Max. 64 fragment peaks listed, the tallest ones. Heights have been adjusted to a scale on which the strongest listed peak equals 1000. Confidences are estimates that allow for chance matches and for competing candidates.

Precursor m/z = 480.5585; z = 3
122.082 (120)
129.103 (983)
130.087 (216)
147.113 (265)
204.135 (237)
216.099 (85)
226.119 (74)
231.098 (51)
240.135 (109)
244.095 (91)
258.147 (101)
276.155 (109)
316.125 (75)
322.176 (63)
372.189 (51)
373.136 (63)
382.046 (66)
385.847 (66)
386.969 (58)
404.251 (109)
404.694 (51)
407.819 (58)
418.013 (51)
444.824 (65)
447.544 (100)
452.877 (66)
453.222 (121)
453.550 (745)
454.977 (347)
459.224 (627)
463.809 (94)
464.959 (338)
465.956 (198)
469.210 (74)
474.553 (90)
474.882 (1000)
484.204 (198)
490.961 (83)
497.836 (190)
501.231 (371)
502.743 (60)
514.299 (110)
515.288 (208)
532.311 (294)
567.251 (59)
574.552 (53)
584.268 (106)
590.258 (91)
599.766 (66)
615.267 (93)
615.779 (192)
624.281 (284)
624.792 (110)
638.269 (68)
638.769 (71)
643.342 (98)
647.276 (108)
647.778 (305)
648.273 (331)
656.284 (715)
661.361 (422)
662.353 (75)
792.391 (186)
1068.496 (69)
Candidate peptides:
#1 KNEEM[+15.9949]MEQKEK (prob. 98%)
Modified residues: oxidation on M5 | Molecular formula: C57H98N16O23S2 | Monoisotopic mass: 1438.6432 Da | Precursor error: +7.3 ppm | Intensity explained: 66% | Bond coverage: 9 of 10 | Species: Homo sapiens
Marked peaks:
122.082 (120) = ?
129.103 (983) = y1-H2O
130.087 (216) = y1-NH3
147.113 (265) = y1
204.135 (237) = ?
216.099 (85) = internal NE-CO
226.119 (74) = b2-NH3
231.098 (51) = ?
240.135 (109) = ?
244.095 (91) = internal NE
258.147 (101) = y2-H2O
276.155 (109) = y2
316.125 (75) = b5-NH3^2
322.176 (63) = y5-H2O^2
372.189 (51) = b3
373.136 (63) = internal NEE
382.046 (66) = ?
385.847 (66) = ?
386.969 (58) = ?
404.251 (109) = y3
404.694 (51) = ?
407.819 (58) = ?
418.013 (51) = ?
444.824 (65) = ?
447.544 (100) = ?
452.877 (66) = ?
453.222 (121) = ?
453.550 (745) = ?
454.977 (347) = ?
459.224 (627) = prec-CH4SO^3
463.809 (94) = ?
464.959 (338) = ?
465.956 (198) = ?
469.210 (74) = ?
474.553 (90) = prec-H2O^3
474.882 (1000) = prec-NH3^3
484.204 (198) = b4-NH3
490.961 (83) = ?
497.836 (190) = ?
501.231 (371) = b4
502.743 (60) = ?
514.299 (110) = y4-H2O
515.288 (208) = y4-NH3
532.311 (294) = y4
567.251 (59) = ?
574.552 (53) = ?
584.268 (106) = b5-CH4SO
590.258 (91) = y9-H2O^2
599.766 (66) = ?
615.267 (93) = ?
615.779 (192) = ?
624.281 (284) = y10-CH4SO^2
624.792 (110) = ?
638.269 (68) = b10-H2O^2
638.769 (71) = b10-NH3^2
643.342 (98) = y5-H2O
647.276 (108) = b10^2
647.778 (305) = y10-NH3^2
648.273 (331) = b5
656.284 (715) = y10^2
661.361 (422) = y5
662.353 (75) = ?
792.391 (186) = y6
1068.496 (69) = ?

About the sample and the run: Organism: Homo sapiens. For digestion, trypsin was used. These are HCD spectra.